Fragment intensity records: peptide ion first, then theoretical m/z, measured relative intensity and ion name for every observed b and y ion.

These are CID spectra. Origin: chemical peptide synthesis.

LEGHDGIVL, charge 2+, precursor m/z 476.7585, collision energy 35
219.111 = 1 "b4²⁺"
231.170 = 27 "y2"
243.134 = 8 "b2"
300.155 = 1 "b3"
305.135 = 1 "b6²⁺"
327.184 = 1 "y6²⁺"
344.254 = 1 "y3"
355.695 = 1 "y7²⁺"
361.677 = 4 "b7²⁺"
401.276 = 1 "y4"
411.211 = 85 "b8²⁺"
420.217 = 2 "y8²⁺"
437.214 = 3 "b4"
516.303 = 1 "y5"
552.241 = 3 "b5"
609.263 = 3 "b6"
653.362 = 1 "y6"
710.383 = 17 "y7"
722.347 = 76 "b7"
821.415 = 100 "b8"
839.426 = 3 "y8"

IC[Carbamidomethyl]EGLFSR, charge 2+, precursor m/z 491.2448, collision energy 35
175.119 = 1 "y1"
261.655 = 1 "y4²⁺"
262.151 = 5 "y2"
274.122 = 27 "b2"
290.166 = 2 "y5²⁺"
403.165 = 11 "b3"
409.219 = 16 "y3"
434.703 = 27 "y7²⁺"
460.186 = 4 "b4"
522.303 = 4 "y4"
573.270 = 5 "b5"
579.325 = 28 "y5"
708.367 = 100 "y6"
720.339 = 3 "b6"
807.371 = 1 "b7"
868.398 = 15 "y7"

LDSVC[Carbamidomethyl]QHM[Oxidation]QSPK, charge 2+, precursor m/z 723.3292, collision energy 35
229.118 = 1 "b2"
244.166 = 5 "y2"
316.150 = 2 "b3"
331.198 = 6 "y3"
372.179 = 1 "y6²⁺"
415.219 = 1 "b4"
436.208 = 1 "y7²⁺"
459.256 = 3 "y4"
494.205 = 1 "b8²⁺"
516.224 = 11 "y8²⁺"
558.234 = 1 "b9²⁺"
565.758 = 7 "y9²⁺"
575.249 = 1 "b5"
601.750 = 2 "b10²⁺"
606.292 = 10 "y5"
609.274 = 100 "y10²⁺"
650.276 = 1 "b11²⁺"
666.787 = 6 "y11²⁺"
703.308 = 2 "b6"
743.350 = 11 "y6"
840.367 = 7 "b7"
871.409 = 8 "y7"
987.402 = 3 "b8"
1031.440 = 17 "y8"
1115.461 = 6 "b9"
1130.508 = 1 "y9"
1202.493 = 10 "b10"
1217.540 = 1 "y10"
1299.546 = 1 "b11"
1332.567 = 1 "y11"

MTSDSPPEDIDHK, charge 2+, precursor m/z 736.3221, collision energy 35
233.095 = 4 "b2"
284.172 = 9 "y2"
320.127 = 1 "b3"
399.199 = 7 "y3"
427.206 = 1 "y7²⁺"
435.154 = 11 "b4"
475.733 = 11 "y8²⁺"
512.283 = 9 "y4"
519.249 = 10 "y9²⁺"
522.186 = 15 "b5"
576.762 = 3 "y10²⁺"
619.239 = 3 "b6"
620.278 = 22 "y11²⁺"
627.310 = 7 "y5"
663.269 = 2 "b12²⁺"
670.802 = 14 "y12²⁺"
716.292 = 1 "b7"
756.352 = 2 "y6"
845.335 = 4 "b8"
853.405 = 19 "y7"
950.458 = 100 "y8"
960.362 = 8 "b9"
1037.490 = 38 "y9"
1073.446 = 5 "b10"
1152.517 = 7 "y10"
1188.473 = 12 "b11"
1239.549 = 12 "y11"
1325.531 = 5 "b12"
1340.596 = 2 "y12"

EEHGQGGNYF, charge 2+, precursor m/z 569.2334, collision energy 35
166.086 = 8 "y1"
259.092 = 1 "b2"
291.119 = 1 "b5²⁺"
329.150 = 23 "y2"
348.141 = 1 "b7²⁺"
396.151 = 8 "b3"
405.162 = 3 "b8²⁺"
440.191 = 1 "y8²⁺"
443.193 = 2 "y3"
453.173 = 2 "b4"
486.694 = 100 "b9²⁺"
500.214 = 2 "y4"
504.712 = 1 "y9²⁺"
557.235 = 5 "y5"
581.231 = 9 "b5"
638.253 = 4 "b6"
685.294 = 1 "y6"
695.274 = 5 "b7"
742.315 = 2 "y7"
809.317 = 28 "b8"
879.374 = 2 "y8"
972.381 = 32 "b9"
1008.417 = 1 "y9"

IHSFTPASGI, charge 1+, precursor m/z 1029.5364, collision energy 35
338.182 = 4 "b3"
347.193 = 2 "y4"
444.245 = 100 "y5"
485.251 = 3 "b4"
545.293 = 44 "y6"
586.298 = 87 "b5"
683.351 = 4 "b6"
692.361 = 13 "y7"
754.388 = 34 "b7"
779.393 = 37 "y8"
841.420 = 52 "b8"
898.442 = 65 "b9"
916.452 = 39 "y9"

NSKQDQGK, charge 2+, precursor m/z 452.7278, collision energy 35
147.113 = 7 "y1"
202.082 = 10 "b2"
204.134 = 12 "y2"
224.114 = 1 "y4²⁺"
287.135 = 3 "b5²⁺"
288.143 = 7 "y5²⁺"
330.177 = 6 "b3"
332.193 = 69 "y3"
351.164 = 2 "b6²⁺"
352.190 = 47 "y6²⁺"
379.675 = 4 "b7²⁺"
395.706 = 100 "y7²⁺"
447.220 = 12 "y4"
458.236 = 4 "b4"
573.263 = 86 "b5"
575.278 = 72 "y5"
701.321 = 8 "b6"
703.373 = 39 "y6"
758.343 = 10 "b7"
790.405 = 18 "y7"

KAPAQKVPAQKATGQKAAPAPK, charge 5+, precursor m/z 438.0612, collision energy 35
147.113 = 1 "y1"
184.618 = 1 "b4²⁺"
200.139 = 1 "b2"
206.631 = 6 "y4²⁺"
208.799 = 1 "b6³⁺"
228.146 = 1 "y7³⁺"
242.150 = 1 "y5²⁺"
244.166 = 6 "y2"
248.648 = 1 "b5²⁺"
274.173 = 1 "b8³⁺"
277.668 = 1 "y6²⁺"
289.840 = 1 "y9³⁺"
297.192 = 3 "b3"
312.695 = 1 "b6²⁺"
315.203 = 1 "y3"
323.522 = 1 "y10³⁺"
341.716 = 3 "y7²⁺"
347.201 = 2 "y11³⁺"
362.229 = 8 "b7²⁺"
368.229 = 2 "b4"
383.236 = 1 "b11³⁺"
389.900 = 3 "y12³⁺"
406.915 = 3 "b12³⁺"
410.756 = 2 "b8²⁺"
412.255 = 18 "y4"
432.586 = 1 "y13³⁺"
440.598 = 1 "b13³⁺"
446.274 = 4 "b9²⁺"
459.605 = 2 "b14³⁺"
483.293 = 12 "y5"
484.780 = 11 "y10²⁺"
488.616 = 100 "y15³⁺"
496.288 = 7 "b5"
502.291 = 9 "b15³⁺"
510.303 = 3 "b10²⁺"
520.298 = 22 "y11²⁺"
521.639 = 24 "y16³⁺"
544.990 = 12 "b16³⁺"
554.330 = 14 "y6"
564.337 = 13 "y17³⁺"
568.669 = 2 "b17³⁺"
574.351 = 3 "b11²⁺"
584.346 = 5 "y12²⁺"
592.348 = 1 "b18³⁺"
607.023 = 6 "y18³⁺"
624.383 = 3 "b6"
624.699 = 3 "b19³⁺"
630.702 = 1 "y19³⁺"
648.375 = 5 "y13²⁺"
648.378 = 5 "b20³⁺"
660.393 = 1 "b13²⁺"
663.053 = 1 "y20³⁺"
682.425 = 1 "y7"
723.451 = 1 "b7"
732.420 = 4 "y15²⁺"
752.933 = 3 "b15²⁺"
820.504 = 1 "b8"
867.505 = 1 "y9"
968.552 = 1 "y10"
1019.600 = 1 "b10"
1020.589 = 1 "b21²⁺"
1039.589 = 1 "y11"

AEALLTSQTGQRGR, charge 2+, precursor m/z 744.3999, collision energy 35
201.087 = 1 "b2"
232.140 = 2 "y2"
272.124 = 13 "b3"
385.208 = 7 "b4"
388.242 = 1 "y3"
401.718 = 1 "y7²⁺"
445.234 = 2 "y8²⁺"
495.757 = 3 "y9²⁺"
498.292 = 3 "b5"
516.300 = 1 "y4"
552.299 = 1 "y10²⁺"
573.322 = 3 "y5"
599.340 = 2 "b6"
608.841 = 5 "y11²⁺"
644.360 = 100 "y12²⁺"
657.344 = 13 "b13²⁺"
674.369 = 3 "y6"
686.372 = 1 "b7"
708.881 = 2 "y13²⁺"
802.428 = 2 "y7"
814.430 = 1 "b8"
889.460 = 4 "y8"
915.478 = 1 "b9"
972.500 = 2 "b10"
990.508 = 5 "y9"
1100.558 = 1 "b11"
1103.592 = 2 "y10"
1216.676 = 1 "y11"
1256.659 = 5 "b12"
1287.713 = 1 "y12"
1313.681 = 4 "b13"
1416.755 = 1 "y13"

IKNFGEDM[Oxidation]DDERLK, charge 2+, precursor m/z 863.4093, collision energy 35
242.186 = 1 "b2"
260.197 = 1 "y2"
356.229 = 10 "b3"
402.698 = 1 "b7²⁺"
416.298 = 16 "y3"
461.719 = 1 "y7²⁺"
476.216 = 1 "b8²⁺"
503.298 = 7 "b4"
545.341 = 100 "y4"
560.319 = 3 "b5"
583.753 = 1 "y9²⁺"
591.243 = 1 "b10²⁺"
612.264 = 4 "y10²⁺"
660.367 = 56 "y5"
685.798 = 9 "y11²⁺"
689.362 = 16 "b6"
733.814 = 36 "b12²⁺"
742.820 = 94 "y12²⁺"
775.394 = 14 "y6"
790.357 = 41 "b13²⁺"
804.389 = 73 "b7"
806.867 = 16 "y13²⁺"
922.430 = 70 "y7"
951.424 = 4 "b8"
1037.457 = 30 "y8"
1066.451 = 39 "b9"
1166.499 = 8 "y9"
1181.478 = 70 "b10"
1223.521 = 36 "y10"
1310.521 = 10 "b11"
1370.589 = 24 "y11"
1466.622 = 9 "b12"
1484.632 = 18 "y12"
1579.706 = 1 "b13"

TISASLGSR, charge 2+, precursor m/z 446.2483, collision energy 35
175.119 = 1 "y1"
215.139 = 24 "b2"
260.148 = 1 "y5²⁺"
262.151 = 1 "y2"
302.171 = 3 "b3"
319.172 = 8 "y3"
339.182 = 1 "y7²⁺"
373.208 = 1 "b4"
395.725 = 1 "y8²⁺"
432.257 = 3 "y4"
460.240 = 1 "b5"
519.289 = 7 "y5"
573.324 = 3 "b6"
590.326 = 4 "y6"
630.346 = 1 "b7"
677.358 = 100 "y7"
717.378 = 1 "b8"
790.442 = 1 "y8"

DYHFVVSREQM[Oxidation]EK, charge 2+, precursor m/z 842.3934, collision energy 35
276.155 = 1 "y2"
279.098 = 1 "b2"
381.184 = 1 "b6²⁺"
416.156 = 29 "b3"
418.700 = 1 "y6²⁺"
423.191 = 4 "y3"
462.216 = 1 "y7²⁺"
502.751 = 1 "b8²⁺"
511.750 = 1 "y8²⁺"
551.249 = 5 "y4"
561.285 = 1 "y9²⁺"
563.225 = 29 "b4"
567.272 = 1 "b9²⁺"
631.302 = 7 "b10²⁺"
634.819 = 12 "y10²⁺"
662.293 = 37 "b5"
680.292 = 8 "y5"
703.348 = 35 "y11²⁺"
704.819 = 13 "b11²⁺"
761.362 = 26 "b6"
769.341 = 34 "b12²⁺"
784.880 = 100 "y12²⁺"
836.393 = 1 "y6"
848.394 = 3 "b7"
923.425 = 25 "y7"
1004.495 = 13 "b8"
1022.494 = 32 "y8"
1121.562 = 28 "y9"
1133.537 = 22 "b9"
1261.596 = 17 "b10"
1268.630 = 23 "y10"
1405.689 = 1 "y11"
1408.631 = 5 "b11"
1537.674 = 4 "b12"

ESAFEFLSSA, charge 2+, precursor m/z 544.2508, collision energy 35
177.087 = 11 "y2"
217.082 = 1 "b2"
264.119 = 24 "y3"
377.203 = 56 "y4"
435.187 = 9 "b4"
524.271 = 100 "y5"
564.230 = 61 "b5"
653.314 = 7 "y6"
711.298 = 99 "b6"
800.383 = 4 "y7"
824.383 = 57 "b7"
911.415 = 24 "b8"
958.452 = 2 "y9"
998.447 = 6 "b9"